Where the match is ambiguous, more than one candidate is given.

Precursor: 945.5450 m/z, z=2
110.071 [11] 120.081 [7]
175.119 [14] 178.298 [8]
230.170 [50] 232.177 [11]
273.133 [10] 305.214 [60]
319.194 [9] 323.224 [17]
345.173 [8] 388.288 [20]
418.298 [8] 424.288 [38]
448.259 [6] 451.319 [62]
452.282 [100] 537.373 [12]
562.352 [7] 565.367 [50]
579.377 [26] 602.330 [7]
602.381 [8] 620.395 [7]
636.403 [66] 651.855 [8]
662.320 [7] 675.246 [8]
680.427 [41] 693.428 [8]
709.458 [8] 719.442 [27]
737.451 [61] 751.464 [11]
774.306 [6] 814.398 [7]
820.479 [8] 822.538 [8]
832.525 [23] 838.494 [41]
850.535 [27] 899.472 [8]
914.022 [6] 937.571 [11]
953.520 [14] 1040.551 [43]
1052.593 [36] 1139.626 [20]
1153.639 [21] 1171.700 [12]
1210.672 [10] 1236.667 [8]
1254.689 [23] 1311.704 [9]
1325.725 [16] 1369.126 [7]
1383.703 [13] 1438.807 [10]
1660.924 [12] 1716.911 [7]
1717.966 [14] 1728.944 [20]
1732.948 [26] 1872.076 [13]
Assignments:
452.282	b(1)
636.403	b(3)
451.319	y(1)
737.451	b(4)
305.214	intact tag
565.367	b(2)
1040.551	y(7)
838.494	y(5)
680.427	y(3)
424.288	a(1)
1052.593	b(7)
850.535	b(5)
719.442	b(4)-18
579.377	y(2)
1254.689	y(9)
832.525	b(5)-18
1153.639	y(8)
1139.626	b(8)
1325.725	y(10)
953.520	y(6)
537.373	a(2)
937.571	b(6)
751.464	y(4)
1210.672	b(9)
1438.807	y(11)
1311.704	b(10)
1236.667	y(9)-18
822.538	a(5)
709.458	a(4)
820.479	y(5)-18
562.352	y(2)-17
120.081	F immonium
ID: [+304.2071]-FLATISDSATQK[+304.2071]
Probability: 99%
Next best: none
Calculated monoisotopic mass: 1889.0755 Da; Precursor mass error: -0.0 ppm; Share of listed intensity explained: 71%; Bonds covered: 11 of 11; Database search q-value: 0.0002; Organism: Mus musculus; Precursor neutral mass: 1889.075 Da

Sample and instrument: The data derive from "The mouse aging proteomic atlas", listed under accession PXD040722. Taxonomy: Mus musculus. Conditions of this sample: strain: C57BL/6J; genotype: wild type; mixed in run: ages 6, 15, 24 and 30 months. Proteins were subjected to digestion with trypsin. Acquisition instrument: Orbitrap Fusion Lumos.